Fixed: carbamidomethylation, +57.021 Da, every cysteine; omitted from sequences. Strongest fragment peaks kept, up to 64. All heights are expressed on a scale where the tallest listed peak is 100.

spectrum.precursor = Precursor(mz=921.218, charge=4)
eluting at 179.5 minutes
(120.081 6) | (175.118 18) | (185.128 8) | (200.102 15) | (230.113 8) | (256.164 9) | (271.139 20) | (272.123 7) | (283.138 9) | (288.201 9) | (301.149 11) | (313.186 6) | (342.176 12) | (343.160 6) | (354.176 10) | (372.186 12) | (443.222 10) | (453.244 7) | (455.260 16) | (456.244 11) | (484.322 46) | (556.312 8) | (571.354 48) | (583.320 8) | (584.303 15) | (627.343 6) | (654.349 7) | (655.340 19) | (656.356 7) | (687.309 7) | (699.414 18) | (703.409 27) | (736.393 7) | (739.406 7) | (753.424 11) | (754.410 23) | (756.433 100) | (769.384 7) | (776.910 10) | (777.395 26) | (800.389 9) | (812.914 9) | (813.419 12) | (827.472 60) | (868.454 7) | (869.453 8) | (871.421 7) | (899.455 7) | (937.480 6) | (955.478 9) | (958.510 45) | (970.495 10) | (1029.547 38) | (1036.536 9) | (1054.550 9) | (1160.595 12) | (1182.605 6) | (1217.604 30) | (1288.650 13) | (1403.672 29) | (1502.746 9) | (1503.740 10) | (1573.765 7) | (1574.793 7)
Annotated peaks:
- y1, 175.118
- y2, 288.201
- y4, 484.322
- y5, 571.354
- y6, 699.414
- y7, 756.433
- y8, 827.472
- y9, 958.510
- y10, 1029.547
- y11, 1160.595
- y12, 1217.604
- y13, 1288.650
- y14, 1403.672
- y15, 1502.746
- y16, 1573.765
- b2, 200.102
- b3, 271.139
- b4, 342.176
- b5, 455.260
- b6, 584.303
- b7, 655.340
- b8, 754.410
- b9, 868.454
- b10, 955.478
- b11, 1054.550
- b12, 1182.605
- y7-NH3, 739.406
- b8-H2O, 736.393
- b11-H2O, 1036.536
- a7, 627.343
- AL internal, 185.128
- AAS internal, 230.113
- AAL internal, 256.164
- VNS-H2O internal, 283.138
- VNS internal, 301.149
- AAAV internal, 313.186
- VDAG internal, 343.160
- AVNS internal, 372.186
- b9+i, 869.453
- y15+i, 1503.740
First choice: AQAALQ(+0.98)AVNSVQSGNLALAASAAAVDAGMAMAGQSPVLR
Probability correct: 90%
Runners-up: AQAALQAVN(+0.98)SVQSGNLALAASAAAVDAGMAMAGQSPVLR (prob. 5%)
Too few site-determining ions to place the modification firmly.
Calculated monoisotopic mass: 3680.8614 Da | Explained intensity: 76% | Protein: Polypyrimidine tract-binding protein 1 (PTBP1, P26599) | Residues whose order the peaks leave open: A1-Q2, S13-A23, P36-V37

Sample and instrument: The material is from Homo sapiens. The sample: run type: fraction series; strain: HEK293; material: cells; dose: 1 mg peptide; fraction: 03. Digest: trypsin. Precursors were fragmented using HCD.